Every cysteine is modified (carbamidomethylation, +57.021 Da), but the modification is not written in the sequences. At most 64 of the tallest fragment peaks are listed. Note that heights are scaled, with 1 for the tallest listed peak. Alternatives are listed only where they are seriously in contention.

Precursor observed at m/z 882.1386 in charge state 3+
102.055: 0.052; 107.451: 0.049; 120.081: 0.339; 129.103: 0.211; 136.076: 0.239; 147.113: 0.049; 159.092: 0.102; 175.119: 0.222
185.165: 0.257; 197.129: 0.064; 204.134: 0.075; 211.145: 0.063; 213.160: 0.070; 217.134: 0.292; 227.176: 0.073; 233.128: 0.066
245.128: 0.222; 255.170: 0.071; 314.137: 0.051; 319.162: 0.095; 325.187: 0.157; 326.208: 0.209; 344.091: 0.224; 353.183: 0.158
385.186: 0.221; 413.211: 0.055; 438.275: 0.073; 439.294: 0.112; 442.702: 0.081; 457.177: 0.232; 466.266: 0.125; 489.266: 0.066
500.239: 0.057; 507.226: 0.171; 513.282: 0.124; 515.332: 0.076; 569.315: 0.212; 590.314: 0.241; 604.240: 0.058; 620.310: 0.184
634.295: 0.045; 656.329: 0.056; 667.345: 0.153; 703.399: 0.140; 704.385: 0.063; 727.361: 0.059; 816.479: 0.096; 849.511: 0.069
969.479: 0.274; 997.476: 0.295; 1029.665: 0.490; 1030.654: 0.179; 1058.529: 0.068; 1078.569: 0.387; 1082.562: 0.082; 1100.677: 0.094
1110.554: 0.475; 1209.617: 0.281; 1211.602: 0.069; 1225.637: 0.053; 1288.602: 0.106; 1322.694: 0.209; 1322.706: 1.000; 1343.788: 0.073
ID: VLPYSPSHSAGLIPFFDIITAVDGK
Chance of being right: 0.99
Precursor error: -0.3 ppm | Explained intensity: 42% | Cleavages seen: 13 of 24 | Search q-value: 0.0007 | Protein: Golgi reassembly stacking protein (GRASP homologue), putative (Tb11.02.0260, Q386P4) | Protein positions: 23-47 | Taxon: Trypanosoma brucei | Precursor neutral mass: 2643.394 Da | Residues the ladder does not order: V1-L2, P3-L12, A21-V22
Ions assigned:
102.055: 0.052 n/a; 107.451: 0.049 n/a; 120.081: 0.339 imm F; 129.103: 0.211 y1-H2O; 136.076: 0.239 imm Y; 147.113: 0.049 y1; 159.092: 0.102 n/a; 175.119: 0.222 n/a
185.165: 0.257 a2; 197.129: 0.064 n/a; 204.134: 0.075 y2; 211.145: 0.063 n/a; 213.160: 0.070 b2; 217.134: 0.292 n/a; 227.176: 0.073 n/a; 233.128: 0.066 n/a
245.128: 0.222 n/a; 255.170: 0.071 n/a; 314.137: 0.051 n/a; 319.162: 0.095 y3; 325.187: 0.157 n/a; 326.208: 0.209 n/a; 344.091: 0.224 n/a; 353.183: 0.158 n/a
385.186: 0.221 n/a; 413.211: 0.055 n/a; 438.275: 0.073 n/a; 439.294: 0.112 n/a; 442.702: 0.081 n/a; 457.177: 0.232 n/a; 466.266: 0.125 y9++; 489.266: 0.066 y5
500.239: 0.057 n/a; 507.226: 0.171 int. PFFD; 513.282: 0.124 n/a; 515.332: 0.076 n/a; 569.315: 0.212 n/a; 590.314: 0.241 y6; 604.240: 0.058 n/a; 620.310: 0.184 int. PFFDI
634.295: 0.045 n/a; 656.329: 0.056 n/a; 667.345: 0.153 n/a; 703.399: 0.140 y7; 704.385: 0.063 n/a; 727.361: 0.059 n/a; 816.479: 0.096 y8; 849.511: 0.069 n/a
969.479: 0.274 n/a; 997.476: 0.295 n/a; 1029.665: 0.490 n/a; 1030.654: 0.179 n/a; 1058.529: 0.068 n/a; 1078.569: 0.387 y10; 1082.562: 0.082 n/a; 1100.677: 0.094 n/a
1110.554: 0.475 n/a; 1209.617: 0.281 b12; 1211.602: 0.069 n/a; 1225.637: 0.053 y11; 1288.602: 0.106 n/a; 1322.694: 0.209 y12; 1322.706: 1.000 b13; 1343.788: 0.073 n/a

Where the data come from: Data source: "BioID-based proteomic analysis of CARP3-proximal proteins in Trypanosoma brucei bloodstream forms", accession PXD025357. This sample is of Trypanosoma brucei origin. Sample conditions: material: cells; time: bloodstream form. Peptides were produced with trypsin as the protease. The instrument in this experiment was Q Exactive. The software merged each recognised isotope cluster into one peak at charge 1.